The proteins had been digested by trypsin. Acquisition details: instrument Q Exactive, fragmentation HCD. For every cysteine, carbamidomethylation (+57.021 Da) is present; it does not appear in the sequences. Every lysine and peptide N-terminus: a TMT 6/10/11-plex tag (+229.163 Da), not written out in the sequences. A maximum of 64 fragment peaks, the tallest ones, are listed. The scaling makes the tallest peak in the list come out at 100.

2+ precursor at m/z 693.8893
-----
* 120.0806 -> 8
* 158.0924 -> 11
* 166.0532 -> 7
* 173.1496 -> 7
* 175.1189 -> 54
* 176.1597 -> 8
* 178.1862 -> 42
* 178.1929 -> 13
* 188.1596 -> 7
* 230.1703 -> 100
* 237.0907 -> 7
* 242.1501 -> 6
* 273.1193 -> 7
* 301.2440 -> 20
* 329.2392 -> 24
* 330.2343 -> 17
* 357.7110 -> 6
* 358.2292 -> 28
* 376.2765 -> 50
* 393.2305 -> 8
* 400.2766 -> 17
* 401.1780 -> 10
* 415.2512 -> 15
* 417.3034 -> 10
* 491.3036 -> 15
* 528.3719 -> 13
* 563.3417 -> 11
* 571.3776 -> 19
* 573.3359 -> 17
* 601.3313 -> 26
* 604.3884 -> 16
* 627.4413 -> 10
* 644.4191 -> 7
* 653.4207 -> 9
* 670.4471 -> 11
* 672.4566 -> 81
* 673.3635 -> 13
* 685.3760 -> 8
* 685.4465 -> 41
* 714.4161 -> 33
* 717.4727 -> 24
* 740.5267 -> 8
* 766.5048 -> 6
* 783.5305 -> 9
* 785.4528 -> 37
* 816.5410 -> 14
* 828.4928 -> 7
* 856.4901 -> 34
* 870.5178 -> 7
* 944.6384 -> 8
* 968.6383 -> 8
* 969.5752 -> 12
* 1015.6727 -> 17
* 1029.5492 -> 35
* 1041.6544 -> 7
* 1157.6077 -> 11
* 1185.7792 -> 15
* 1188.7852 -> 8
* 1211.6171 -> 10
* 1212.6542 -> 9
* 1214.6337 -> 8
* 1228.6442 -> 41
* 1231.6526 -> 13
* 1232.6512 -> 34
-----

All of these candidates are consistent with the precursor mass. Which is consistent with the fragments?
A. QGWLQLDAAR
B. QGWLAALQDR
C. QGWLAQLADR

Answer B: QGWLAALQDR.

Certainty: high
Assignments: 158.09 y1-NH3 | 175.12 y1 | 230.17 cleaved tag | 273.12 y2-NH3 | 330.23 a1 | 358.23 b1 | 401.18 y3-NH3 | 415.25 b2 | 573.34 a3 | 601.33 b3 | 673.36 y6 | 685.38 precursor-NH3^2 | 714.42 b4 | 785.45 b5 | 828.49 a6 | 856.49 b6 | 969.58 b7 | 1029.55 y9 | 1212.65 b9